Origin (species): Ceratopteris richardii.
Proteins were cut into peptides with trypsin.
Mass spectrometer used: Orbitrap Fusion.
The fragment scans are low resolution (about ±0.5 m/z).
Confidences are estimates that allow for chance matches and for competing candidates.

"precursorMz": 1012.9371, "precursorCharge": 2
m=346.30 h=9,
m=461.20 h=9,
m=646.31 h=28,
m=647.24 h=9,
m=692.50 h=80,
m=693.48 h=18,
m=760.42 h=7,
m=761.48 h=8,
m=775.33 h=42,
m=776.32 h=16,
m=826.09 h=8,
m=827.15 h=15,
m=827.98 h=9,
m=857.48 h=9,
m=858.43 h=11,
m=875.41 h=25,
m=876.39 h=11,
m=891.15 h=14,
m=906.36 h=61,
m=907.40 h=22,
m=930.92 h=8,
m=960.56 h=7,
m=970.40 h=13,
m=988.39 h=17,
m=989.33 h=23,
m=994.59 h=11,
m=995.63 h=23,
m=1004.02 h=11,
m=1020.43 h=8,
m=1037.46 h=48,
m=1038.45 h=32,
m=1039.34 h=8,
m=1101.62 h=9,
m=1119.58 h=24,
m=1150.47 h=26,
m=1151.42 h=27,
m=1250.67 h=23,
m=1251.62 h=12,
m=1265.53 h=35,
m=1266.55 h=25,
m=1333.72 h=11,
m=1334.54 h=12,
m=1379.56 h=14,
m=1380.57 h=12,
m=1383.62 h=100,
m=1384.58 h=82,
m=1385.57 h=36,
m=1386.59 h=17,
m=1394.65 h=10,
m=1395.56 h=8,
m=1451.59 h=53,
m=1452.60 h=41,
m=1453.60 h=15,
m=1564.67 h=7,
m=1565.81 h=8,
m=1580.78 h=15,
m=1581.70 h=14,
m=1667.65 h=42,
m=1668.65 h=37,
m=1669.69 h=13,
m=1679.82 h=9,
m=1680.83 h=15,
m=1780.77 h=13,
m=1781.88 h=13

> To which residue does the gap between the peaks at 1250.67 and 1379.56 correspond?
Between the peaks lies a gap of 128.89, matching glutamate (E), for which the residue mass is 129.04.

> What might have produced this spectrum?
PFISEGEDLMMENADNGR (99%)

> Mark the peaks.
- 906.36: y8
- 1451.59: y13
- 1037.46: y9
- 1667.65: y15
- 775.33: y7
- 1452.60: y13 13C
- 1668.65: y15 13C
- 1265.53: y11
- 1038.45: y9 13C
- 646.31: y6
- 1150.47: y10
- 1266.55: y11 13C
- 875.41: b8
- 1119.58: b10
- 1250.67: b11
- 907.40: y8 13C
- 988.39: b9
- 776.32: y7 13C
- 1580.78: y14
- 1581.70: y14 13C
- 1379.56: b12
- 891.15: y16++
- 970.40: b9-H2O
- 1781.88: y16 13C
- 1780.77: y16
- 1380.57: b12 13C
- 1251.62: b11 13C
- 1004.02: precursor-H2O++
- 876.39: b8 13C
- 1394.65: y12
- 1679.82: b15
- 346.30: y3
- 647.24: y6 13C
- 857.48: b8-H2O
- 461.20: y4
- 1020.43: y9-NH3
- 1395.56: y12 13C
- 1565.81: b14 13C
- 760.42: b7
- 960.56: a9
- 1564.67: b14

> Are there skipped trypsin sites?
Zero missed sites.

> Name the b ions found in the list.
b7, b8, b9, b10, b11, b12, b14 and b15.